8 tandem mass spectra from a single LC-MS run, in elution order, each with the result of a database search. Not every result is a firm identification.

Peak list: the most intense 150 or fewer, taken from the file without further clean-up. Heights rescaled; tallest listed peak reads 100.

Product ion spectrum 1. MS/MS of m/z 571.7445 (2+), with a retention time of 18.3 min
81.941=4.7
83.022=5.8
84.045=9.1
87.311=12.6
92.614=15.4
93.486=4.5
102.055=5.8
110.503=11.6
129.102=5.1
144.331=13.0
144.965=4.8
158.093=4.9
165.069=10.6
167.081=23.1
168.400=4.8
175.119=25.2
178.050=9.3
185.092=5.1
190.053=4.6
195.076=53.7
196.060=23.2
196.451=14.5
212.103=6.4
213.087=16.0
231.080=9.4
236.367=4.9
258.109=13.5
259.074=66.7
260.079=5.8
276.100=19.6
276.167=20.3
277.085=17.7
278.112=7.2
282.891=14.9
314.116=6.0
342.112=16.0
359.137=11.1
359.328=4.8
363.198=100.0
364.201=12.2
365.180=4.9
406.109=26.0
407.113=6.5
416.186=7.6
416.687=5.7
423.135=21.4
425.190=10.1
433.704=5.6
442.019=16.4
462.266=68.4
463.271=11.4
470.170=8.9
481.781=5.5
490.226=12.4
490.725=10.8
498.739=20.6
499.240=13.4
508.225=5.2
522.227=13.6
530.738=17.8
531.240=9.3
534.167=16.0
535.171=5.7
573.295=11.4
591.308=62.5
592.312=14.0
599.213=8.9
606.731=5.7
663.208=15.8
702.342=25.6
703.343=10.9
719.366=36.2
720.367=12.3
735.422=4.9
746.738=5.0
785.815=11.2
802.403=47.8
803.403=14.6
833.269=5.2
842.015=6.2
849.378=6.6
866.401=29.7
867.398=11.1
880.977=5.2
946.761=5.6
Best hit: EM(ox)M(ox)QEVSTR
Estimated probability: 99%
Modifications: oxidation on M2 and oxidation on M3 | Chemical formula: C43H75N13O19S2 | Calculated mass: 1141.4744 Da | Precursor mass error: +0.1 ppm | Intensity explained: 59% | Neutral mass: 1141.474 Da
Assigned peaks:
mz,ion
175.12,y1
276.17,y2
363.20,y3
462.27,y4
591.31,y5
719.37,y6
866.40,y7
433.70,y7^2+
277.09,b2
158.09,y1-NH3
702.34,y6-NH3
802.40,y7-CH4SO
849.38,y7-NH3
425.19,y7-NH3^2+
213.09,b2-CH4SO
259.07,b2-H2O
406.11,b3-H2O
534.17,b4-H2O
663.21,b5-H2O
102.06,a1
258.11,internal QE
276.10,internal M(ox)Q
423.14,internal M(ox)M(ox)Q
84.05,Imm-E-H2O
260.08,b2-H2O 13C
364.20,y3 13C
407.11,b3-H2O 13C
463.27,y4 13C
535.17,b4-H2O 13C
592.31,y5 13C
703.34,y6-NH3 13C
720.37,y6 13C
803.40,y7-CH4SO 13C
867.40,y7 13C

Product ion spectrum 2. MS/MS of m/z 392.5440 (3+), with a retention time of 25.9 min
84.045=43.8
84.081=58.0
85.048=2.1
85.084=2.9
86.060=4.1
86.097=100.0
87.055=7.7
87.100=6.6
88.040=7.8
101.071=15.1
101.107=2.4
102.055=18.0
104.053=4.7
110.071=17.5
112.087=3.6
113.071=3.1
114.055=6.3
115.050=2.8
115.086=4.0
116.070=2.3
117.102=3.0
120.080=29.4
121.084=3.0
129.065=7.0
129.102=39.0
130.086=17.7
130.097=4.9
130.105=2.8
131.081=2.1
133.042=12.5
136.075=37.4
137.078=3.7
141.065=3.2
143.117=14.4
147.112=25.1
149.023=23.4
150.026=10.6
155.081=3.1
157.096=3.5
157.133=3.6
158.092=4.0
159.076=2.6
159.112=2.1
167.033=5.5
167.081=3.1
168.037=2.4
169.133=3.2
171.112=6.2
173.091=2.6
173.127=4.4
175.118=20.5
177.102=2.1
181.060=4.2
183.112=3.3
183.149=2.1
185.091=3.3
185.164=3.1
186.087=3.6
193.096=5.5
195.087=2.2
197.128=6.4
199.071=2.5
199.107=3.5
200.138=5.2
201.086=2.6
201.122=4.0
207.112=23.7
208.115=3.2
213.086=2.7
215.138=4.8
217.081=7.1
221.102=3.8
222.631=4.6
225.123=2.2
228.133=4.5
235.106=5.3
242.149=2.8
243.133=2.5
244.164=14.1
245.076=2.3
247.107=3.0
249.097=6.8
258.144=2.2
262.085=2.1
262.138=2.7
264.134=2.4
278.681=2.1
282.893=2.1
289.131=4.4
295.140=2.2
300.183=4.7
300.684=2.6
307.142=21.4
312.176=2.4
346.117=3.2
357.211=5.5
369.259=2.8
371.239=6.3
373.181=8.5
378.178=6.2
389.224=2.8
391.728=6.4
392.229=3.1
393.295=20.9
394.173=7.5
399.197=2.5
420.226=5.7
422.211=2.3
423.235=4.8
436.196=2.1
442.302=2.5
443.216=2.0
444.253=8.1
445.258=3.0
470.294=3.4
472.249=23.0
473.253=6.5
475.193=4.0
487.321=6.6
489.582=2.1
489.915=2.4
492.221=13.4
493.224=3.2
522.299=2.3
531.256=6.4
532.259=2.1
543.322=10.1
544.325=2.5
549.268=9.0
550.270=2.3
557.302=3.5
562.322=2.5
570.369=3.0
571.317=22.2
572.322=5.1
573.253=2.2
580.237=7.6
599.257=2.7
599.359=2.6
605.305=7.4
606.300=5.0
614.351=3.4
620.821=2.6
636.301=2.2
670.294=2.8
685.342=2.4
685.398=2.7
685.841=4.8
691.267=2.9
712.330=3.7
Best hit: SREVVLNAC(cam)K
Estimated probability: 99%
Modifications: carbamidomethylation on C9 | Chemical formula: C48H86N16O16S | Calculated mass: 1174.6128 Da | Precursor mass error: -2.3 ppm | Intensity explained: 44% | Neutral mass: 1174.610 Da
Assigned peaks:
mz,ion
147.11,y1
307.14,y2
378.18,y3
492.22,y4
605.31,y5
373.18,b3
472.25,b4
571.32,b5
129.10,y1-H2O
130.09,y1-NH3
289.13,y2-H2O
475.19,y4-NH3
444.25,a4
543.32,a5
346.12,internal NAC(cam)
84.05,Imm-E-H2O
84.08,Imm-K-NH3
86.10,Imm-L/I
87.06,Imm-N
101.11,Imm-K
102.06,Imm-E
112.09,Imm-R-NH3
133.04,Imm-C(cam)
85.05,Imm-E-H2O 13C
85.08,Imm-K-NH3 13C
87.10,Imm-L/I 13C
130.11,y1-H2O 13C
445.26,a4 13C
473.25,b4 13C
493.22,y4 13C
544.33,a5 13C
572.32,b5 13C

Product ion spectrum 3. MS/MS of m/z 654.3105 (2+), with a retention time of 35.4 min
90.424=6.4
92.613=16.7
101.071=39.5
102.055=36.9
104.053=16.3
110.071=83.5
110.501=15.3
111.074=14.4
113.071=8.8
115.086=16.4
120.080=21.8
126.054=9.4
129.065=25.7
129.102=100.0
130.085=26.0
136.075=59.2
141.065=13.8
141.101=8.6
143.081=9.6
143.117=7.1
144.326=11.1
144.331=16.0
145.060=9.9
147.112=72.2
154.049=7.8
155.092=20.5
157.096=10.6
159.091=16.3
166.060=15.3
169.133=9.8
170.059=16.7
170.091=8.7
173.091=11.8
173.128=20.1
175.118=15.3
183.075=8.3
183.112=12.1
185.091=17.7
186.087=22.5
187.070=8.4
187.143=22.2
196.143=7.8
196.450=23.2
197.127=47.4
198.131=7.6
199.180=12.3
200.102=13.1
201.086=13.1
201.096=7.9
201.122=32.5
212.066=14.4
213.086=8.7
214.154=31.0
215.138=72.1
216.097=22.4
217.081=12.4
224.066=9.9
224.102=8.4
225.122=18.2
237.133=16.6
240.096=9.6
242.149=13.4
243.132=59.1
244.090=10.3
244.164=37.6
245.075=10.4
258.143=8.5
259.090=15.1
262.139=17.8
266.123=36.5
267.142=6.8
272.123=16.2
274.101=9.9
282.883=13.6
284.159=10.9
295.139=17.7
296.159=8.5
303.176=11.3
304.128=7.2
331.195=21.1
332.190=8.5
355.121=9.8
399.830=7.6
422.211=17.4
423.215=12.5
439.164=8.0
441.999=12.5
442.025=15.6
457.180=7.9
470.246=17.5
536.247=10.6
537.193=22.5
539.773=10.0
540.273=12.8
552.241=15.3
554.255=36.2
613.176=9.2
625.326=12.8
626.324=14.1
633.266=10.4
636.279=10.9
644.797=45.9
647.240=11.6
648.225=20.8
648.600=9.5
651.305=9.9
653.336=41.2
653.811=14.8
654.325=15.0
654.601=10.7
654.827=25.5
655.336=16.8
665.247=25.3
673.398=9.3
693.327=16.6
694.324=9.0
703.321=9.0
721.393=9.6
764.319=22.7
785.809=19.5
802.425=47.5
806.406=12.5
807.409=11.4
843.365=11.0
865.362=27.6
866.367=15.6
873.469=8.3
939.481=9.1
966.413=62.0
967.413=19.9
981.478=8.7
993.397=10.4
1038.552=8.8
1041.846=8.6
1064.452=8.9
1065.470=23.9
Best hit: ELVTTVQC(cam)DDK
Estimated probability: 99%
Modifications: carbamidomethylation on C8 | Chemical formula: C53H90N14O22S | Calculated mass: 1306.6075 Da | Precursor mass error: -0.8 ppm | Intensity explained: 26% | Neutral mass: 1306.606 Da
Assigned peaks:
mz,ion
147.11,y1
262.14,y2
537.19,y4
665.25,y5
764.32,y6
865.36,y7
966.41,y8
243.13,b2
129.10,y1-H2O
130.09,y1-NH3
647.24,y5-H2O
648.23,y5-NH3
225.12,b2-H2O
102.06,a1
215.14,a2
101.07,Imm-Q
866.37,y7 13C
967.41,y8 13C

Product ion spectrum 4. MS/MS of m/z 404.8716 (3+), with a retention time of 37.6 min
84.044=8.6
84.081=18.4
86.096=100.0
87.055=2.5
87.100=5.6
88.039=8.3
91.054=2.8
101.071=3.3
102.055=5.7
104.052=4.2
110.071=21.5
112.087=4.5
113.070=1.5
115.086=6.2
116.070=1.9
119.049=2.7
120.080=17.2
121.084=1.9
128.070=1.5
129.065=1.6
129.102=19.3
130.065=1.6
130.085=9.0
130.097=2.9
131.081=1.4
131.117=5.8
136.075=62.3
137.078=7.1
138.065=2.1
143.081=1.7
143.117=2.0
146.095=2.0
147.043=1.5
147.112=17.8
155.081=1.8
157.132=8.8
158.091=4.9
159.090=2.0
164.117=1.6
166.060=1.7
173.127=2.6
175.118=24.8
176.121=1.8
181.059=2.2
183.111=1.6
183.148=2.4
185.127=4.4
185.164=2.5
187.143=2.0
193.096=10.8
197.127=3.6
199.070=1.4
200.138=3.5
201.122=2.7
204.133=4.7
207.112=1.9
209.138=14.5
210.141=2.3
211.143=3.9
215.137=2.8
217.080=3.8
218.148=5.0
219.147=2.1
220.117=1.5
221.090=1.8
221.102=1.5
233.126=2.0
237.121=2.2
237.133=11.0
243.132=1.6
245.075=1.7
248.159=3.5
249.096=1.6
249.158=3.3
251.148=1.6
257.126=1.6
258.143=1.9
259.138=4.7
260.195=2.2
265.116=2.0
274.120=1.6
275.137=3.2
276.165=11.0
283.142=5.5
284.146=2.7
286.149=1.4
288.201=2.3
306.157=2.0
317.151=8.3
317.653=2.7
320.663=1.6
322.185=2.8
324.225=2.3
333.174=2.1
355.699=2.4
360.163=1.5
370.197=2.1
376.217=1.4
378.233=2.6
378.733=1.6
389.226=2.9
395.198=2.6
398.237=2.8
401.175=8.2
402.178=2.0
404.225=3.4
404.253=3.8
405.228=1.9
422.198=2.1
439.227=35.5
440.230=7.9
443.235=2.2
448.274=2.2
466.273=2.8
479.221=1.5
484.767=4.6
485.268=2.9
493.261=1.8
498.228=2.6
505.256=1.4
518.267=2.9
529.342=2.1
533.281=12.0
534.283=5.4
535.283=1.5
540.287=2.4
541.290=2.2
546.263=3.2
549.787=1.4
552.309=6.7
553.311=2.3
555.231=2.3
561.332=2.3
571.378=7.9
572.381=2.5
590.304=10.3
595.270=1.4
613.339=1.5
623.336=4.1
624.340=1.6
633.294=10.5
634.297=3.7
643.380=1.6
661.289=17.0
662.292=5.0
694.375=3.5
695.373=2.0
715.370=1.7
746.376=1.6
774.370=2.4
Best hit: DERPYIYTR
Estimated probability: 99%
Modifications: none | Chemical formula: C54H81N15O17 | Calculated mass: 1211.5935 Da | Precursor mass error: -0.4 ppm | Intensity explained: 47% | Neutral mass: 1211.593 Da
Assigned peaks:
mz,ion
175.12,y1
276.17,y2
439.23,y3
220.12,y3^2+
552.31,y4
715.37,y5
484.77,y7^2+
245.08,b2
401.18,b3
498.23,b4
661.29,b5
774.37,b6
158.09,y1-NH3
259.14,y2-NH3
422.20,y3-NH3
540.29,y8-H2O^2+
88.04,a1
217.08,a2
633.29,a5
746.38,a6
237.12,internal YT-CO
265.12,internal YT
286.15,internal ER
546.26,internal ERPY
84.04,Imm-E-H2O
86.10,Imm-L/I
102.06,Imm-E
112.09,Imm-R-NH3
136.08,Imm-Y
87.10,Imm-L/I 13C
137.08,Imm-Y 13C
176.12,y1 13C
402.18,b3 13C
440.23,y3 13C
485.27,y7^2+ 13C
553.31,y4 13C
634.30,a5 13C
662.29,b5 13C

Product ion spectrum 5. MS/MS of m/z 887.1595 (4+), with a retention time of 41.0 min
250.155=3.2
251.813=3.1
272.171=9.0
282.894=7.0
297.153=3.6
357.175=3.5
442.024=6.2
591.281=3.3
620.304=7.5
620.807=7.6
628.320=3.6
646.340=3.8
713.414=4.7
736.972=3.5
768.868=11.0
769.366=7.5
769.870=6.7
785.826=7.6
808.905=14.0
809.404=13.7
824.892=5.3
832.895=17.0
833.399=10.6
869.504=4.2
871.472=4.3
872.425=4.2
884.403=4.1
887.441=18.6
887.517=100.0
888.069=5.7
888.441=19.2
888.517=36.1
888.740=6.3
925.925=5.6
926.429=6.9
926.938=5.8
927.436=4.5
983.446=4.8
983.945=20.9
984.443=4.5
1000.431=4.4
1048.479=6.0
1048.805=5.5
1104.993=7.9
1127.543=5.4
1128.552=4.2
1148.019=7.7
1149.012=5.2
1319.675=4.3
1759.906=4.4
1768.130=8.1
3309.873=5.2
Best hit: ASAASPSSGPAPAGAASNQDADQPAEPRDPASSQEPR
Estimated probability: 60%
Alternatives: something unlisted (prob. 40%)
Neutral mass: 3544.609 Da
Assigned peaks:
mz,ion
272.17,y2
620.30,y11^2+
768.87,y14^2+
832.90,y15^2+
925.93,y17^2+
983.45,y18^2+
1148.02,y21^2+
884.40,b11
297.15,internal QPA
620.81,y11^2+ 13C
769.37,y14^2+ 13C
769.87,y14^2+ 13C2
833.40,y15^2+ 13C
926.43,y17^2+ 13C
926.94,y17^2+ 13C2
927.44,y17^2+ 13C3

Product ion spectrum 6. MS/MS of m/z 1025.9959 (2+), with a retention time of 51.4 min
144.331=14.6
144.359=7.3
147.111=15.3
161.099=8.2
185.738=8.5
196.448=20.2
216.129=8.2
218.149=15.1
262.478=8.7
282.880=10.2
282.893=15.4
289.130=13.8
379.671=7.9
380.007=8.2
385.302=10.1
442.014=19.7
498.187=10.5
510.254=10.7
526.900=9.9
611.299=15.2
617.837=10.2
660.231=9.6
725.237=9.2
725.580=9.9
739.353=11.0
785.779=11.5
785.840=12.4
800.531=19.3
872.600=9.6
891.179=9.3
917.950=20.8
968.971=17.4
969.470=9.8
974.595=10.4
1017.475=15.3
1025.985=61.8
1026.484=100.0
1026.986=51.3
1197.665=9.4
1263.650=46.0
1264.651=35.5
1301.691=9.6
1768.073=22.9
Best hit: DTGPEC(cam)KPVSLQQTYEAK
Estimated probability: 90%
Modifications: carbamidomethylation on C6 | Chemical formula: C87H139N23O32S | Calculated mass: 2049.9677 Da | Precursor mass error: +4.6 ppm | Intensity explained: 54% | Neutral mass: 2049.977 Da
Assigned peaks:
mz,ion
147.11,y1
218.15,y2
510.25,y4
611.30,y5
739.35,y6
1263.65,y11
917.95,y16^2+
660.23,b6
1017.48,precursor-NH3^2+
1025.99,precursor^2+
1026.48,precursor^2+ 13C
1026.99,precursor^2+ 13C2
1264.65,y11 13C

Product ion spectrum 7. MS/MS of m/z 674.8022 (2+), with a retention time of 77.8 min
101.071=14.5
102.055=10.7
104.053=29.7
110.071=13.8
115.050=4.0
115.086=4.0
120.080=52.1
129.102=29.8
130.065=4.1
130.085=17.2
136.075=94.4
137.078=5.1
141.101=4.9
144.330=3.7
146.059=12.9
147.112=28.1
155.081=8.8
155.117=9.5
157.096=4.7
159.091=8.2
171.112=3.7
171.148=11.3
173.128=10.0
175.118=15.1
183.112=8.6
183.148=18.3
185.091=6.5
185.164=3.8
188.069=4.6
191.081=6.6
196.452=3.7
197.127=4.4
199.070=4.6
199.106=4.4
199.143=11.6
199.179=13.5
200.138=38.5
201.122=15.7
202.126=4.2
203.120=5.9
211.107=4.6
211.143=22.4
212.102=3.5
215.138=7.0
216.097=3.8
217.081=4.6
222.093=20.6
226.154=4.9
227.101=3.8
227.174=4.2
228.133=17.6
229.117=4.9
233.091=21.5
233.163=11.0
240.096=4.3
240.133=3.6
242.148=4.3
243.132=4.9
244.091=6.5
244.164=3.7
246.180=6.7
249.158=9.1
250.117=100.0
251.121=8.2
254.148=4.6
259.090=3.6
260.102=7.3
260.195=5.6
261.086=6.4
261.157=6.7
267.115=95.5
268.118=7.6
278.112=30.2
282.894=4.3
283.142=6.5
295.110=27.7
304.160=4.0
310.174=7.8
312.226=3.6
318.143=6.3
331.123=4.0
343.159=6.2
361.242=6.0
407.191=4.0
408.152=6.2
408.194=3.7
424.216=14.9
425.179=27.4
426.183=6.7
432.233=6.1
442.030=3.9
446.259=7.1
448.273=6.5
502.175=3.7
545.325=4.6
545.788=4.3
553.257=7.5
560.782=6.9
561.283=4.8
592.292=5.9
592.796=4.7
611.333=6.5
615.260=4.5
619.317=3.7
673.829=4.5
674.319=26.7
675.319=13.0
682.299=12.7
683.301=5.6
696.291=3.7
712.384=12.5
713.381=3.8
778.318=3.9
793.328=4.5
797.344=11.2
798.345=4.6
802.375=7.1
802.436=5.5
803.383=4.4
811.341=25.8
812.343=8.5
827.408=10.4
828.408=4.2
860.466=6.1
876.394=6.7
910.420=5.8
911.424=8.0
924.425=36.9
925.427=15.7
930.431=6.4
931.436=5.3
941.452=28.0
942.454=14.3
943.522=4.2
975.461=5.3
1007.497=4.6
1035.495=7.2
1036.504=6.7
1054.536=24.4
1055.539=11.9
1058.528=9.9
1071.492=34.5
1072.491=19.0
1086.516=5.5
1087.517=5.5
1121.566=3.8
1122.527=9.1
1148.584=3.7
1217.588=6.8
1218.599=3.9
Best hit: NYFLEEENYK
Estimated probability: 90%
Modifications: none | Chemical formula: C62H85N13O21 | Calculated mass: 1347.5983 Da | Precursor mass error: -6.3 ppm | Intensity explained: 37% | Neutral mass: 1347.590 Da
Assigned peaks:
mz,ion
147.11,y1
310.17,y2
424.22,y3
553.26,y4
682.30,y5
811.34,y6
924.43,y7
1071.49,y8
278.11,b2
425.18,b3
129.10,y1-H2O
130.09,y1-NH3
407.19,y3-NH3
793.33,y6-H2O
260.10,b2-H2O
261.09,b2-NH3
408.15,b3-NH3
250.12,a2
502.18,internal EEEN
102.06,Imm-E
120.08,Imm-F
136.08,Imm-Y
137.08,Imm-Y 13C
251.12,a2 13C
426.18,b3 13C
683.30,y5 13C
812.34,y6 13C
925.43,y7 13C
1072.49,y8 13C
Probable second peptide in the scan: MYLNDTYSTLK (2+, m/z 674.83): y2 260.20, b2 295.11, y3 361.24, b3 408.19, y4 448.27, y5 611.33, y6 712.38, y7 827.41, y8 941.45, y9 1054.54

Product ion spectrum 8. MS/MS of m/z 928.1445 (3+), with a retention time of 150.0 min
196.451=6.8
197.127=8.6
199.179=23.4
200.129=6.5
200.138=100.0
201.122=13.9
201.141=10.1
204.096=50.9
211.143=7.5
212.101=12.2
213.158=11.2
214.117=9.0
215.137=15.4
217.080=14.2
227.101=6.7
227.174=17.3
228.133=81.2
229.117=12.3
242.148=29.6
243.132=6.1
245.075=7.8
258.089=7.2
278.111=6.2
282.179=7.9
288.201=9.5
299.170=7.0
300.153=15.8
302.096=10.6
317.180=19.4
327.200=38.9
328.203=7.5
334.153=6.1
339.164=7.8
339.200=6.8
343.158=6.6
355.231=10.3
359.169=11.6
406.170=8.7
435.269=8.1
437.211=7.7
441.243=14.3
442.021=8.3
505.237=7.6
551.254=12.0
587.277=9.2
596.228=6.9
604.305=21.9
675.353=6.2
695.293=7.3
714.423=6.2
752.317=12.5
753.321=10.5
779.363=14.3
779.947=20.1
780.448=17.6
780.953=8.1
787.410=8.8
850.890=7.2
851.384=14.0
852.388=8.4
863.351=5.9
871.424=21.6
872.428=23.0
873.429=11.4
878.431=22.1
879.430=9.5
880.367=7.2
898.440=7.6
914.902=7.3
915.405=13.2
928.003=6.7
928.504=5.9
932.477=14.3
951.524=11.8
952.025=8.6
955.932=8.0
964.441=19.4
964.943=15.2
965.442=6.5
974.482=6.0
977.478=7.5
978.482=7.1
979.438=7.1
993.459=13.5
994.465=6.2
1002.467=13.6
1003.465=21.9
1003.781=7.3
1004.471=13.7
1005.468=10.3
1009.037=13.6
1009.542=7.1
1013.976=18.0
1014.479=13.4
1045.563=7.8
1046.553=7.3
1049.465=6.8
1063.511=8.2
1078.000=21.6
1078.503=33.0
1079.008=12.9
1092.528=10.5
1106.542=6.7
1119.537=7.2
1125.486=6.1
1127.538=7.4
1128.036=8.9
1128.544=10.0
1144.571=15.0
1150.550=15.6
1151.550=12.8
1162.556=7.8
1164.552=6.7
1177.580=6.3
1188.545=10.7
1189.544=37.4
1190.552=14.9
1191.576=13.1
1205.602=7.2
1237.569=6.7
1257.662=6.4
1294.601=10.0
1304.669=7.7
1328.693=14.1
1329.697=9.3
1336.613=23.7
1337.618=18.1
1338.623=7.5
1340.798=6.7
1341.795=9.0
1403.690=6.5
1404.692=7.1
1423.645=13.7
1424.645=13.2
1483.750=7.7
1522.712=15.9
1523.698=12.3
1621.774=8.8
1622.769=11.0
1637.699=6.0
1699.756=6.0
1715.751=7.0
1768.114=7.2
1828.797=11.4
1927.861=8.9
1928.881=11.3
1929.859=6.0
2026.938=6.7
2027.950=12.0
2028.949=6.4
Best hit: NIVNYQGEMLLQGVHDDVEVVLLQG
Estimated probability: 90%
Modifications: none | Chemical formula: C122H196N32O40S | Calculated mass: 2781.4007 Da | Precursor mass error: +3.9 ppm | Intensity explained: 29% | Neutral mass: 2781.412 Da
Assigned peaks:
mz,ion
204.10,y2
317.18,y3
228.13,b2
327.20,b3
441.24,b4
604.31,b5
1049.47,b9
1162.56,b10
1403.69,b12
1078.00,b19^2+
1127.54,b20^2+
299.17,y3-H2O
300.15,y3-NH3
1205.60,y11-H2O
1304.67,y12-H2O
587.28,b5-NH3
200.14,a2
355.23,internal LLQ
406.17,internal NYQ
505.24,internal VNYQ
201.14,a2 13C
328.20,b3 13C
1078.50,b19^2+ 13C
1079.01,b19^2+ 13C2
1128.04,b20^2+ 13C
1128.54,b20^2+ 13C2
1404.69,b12 13C

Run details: Organism: Sparus aurata. The sample: material: skin mucus; treatment: repeated net-handling. Protein digestion was performed with trypsin. The experiment used Q Exactive as its mass spectrometer.